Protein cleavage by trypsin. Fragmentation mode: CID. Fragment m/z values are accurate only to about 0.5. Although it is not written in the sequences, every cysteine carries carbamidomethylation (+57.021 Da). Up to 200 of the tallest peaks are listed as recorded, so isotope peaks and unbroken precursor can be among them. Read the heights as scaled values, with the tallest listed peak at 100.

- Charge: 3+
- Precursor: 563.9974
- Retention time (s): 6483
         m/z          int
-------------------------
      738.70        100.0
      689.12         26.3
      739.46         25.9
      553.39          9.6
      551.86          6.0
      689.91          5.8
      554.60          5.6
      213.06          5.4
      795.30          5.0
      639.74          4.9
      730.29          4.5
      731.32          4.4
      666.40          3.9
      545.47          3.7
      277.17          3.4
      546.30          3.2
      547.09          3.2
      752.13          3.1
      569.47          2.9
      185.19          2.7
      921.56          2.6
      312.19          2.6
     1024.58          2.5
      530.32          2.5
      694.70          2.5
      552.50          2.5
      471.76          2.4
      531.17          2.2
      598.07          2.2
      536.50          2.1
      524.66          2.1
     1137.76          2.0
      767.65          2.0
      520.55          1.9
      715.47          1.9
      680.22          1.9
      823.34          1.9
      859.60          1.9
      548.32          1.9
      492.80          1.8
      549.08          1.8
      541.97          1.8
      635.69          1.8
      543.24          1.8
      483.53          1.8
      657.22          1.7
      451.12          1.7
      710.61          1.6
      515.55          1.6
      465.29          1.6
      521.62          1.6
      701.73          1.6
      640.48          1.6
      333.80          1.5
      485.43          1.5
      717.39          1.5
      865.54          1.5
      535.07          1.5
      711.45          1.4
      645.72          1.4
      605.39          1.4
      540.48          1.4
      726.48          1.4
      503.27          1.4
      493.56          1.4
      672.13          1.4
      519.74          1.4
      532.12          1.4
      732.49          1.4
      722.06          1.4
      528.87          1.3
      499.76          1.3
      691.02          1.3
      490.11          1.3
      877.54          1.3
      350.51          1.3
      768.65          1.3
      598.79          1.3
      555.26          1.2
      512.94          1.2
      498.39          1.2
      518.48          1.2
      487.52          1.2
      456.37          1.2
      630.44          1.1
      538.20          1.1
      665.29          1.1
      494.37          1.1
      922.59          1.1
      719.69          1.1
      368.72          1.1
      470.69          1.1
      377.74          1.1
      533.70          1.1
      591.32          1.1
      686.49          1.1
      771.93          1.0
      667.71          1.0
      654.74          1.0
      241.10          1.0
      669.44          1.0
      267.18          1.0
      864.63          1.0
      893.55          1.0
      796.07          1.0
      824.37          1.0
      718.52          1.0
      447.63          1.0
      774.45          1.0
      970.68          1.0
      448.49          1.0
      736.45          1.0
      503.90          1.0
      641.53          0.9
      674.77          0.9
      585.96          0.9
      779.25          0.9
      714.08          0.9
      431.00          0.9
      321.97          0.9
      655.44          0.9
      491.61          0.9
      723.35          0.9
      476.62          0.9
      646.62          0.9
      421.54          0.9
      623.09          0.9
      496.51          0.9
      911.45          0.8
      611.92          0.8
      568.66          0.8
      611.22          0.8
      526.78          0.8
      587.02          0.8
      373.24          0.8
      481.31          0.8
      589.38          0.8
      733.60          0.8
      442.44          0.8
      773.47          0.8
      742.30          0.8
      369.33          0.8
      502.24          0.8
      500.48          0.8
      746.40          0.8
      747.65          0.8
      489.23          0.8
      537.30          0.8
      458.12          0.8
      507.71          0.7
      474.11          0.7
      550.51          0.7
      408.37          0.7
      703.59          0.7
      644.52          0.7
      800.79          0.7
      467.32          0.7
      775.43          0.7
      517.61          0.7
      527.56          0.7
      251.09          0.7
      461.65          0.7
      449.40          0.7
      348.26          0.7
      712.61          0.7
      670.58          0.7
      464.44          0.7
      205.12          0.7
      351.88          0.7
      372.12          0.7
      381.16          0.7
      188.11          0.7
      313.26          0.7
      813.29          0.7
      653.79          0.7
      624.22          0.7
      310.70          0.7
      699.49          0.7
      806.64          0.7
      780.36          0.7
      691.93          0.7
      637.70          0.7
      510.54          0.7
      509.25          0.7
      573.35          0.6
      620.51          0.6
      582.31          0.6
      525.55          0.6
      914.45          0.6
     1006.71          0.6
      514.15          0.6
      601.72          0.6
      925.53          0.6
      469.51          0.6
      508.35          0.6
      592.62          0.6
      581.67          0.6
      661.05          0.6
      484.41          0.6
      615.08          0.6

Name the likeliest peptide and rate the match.
VITPELNGSILPGITR(+10.01) - 0.99

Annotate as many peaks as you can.
213.06: b2
277.17: y5 2+
553.39: y5
569.47: b11 2+
666.40: y6
689.12: y13 2+
1024.58: b10
1137.76: b11

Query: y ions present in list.
y5, y6 and y13.

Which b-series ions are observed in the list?
b2, b10 and b11.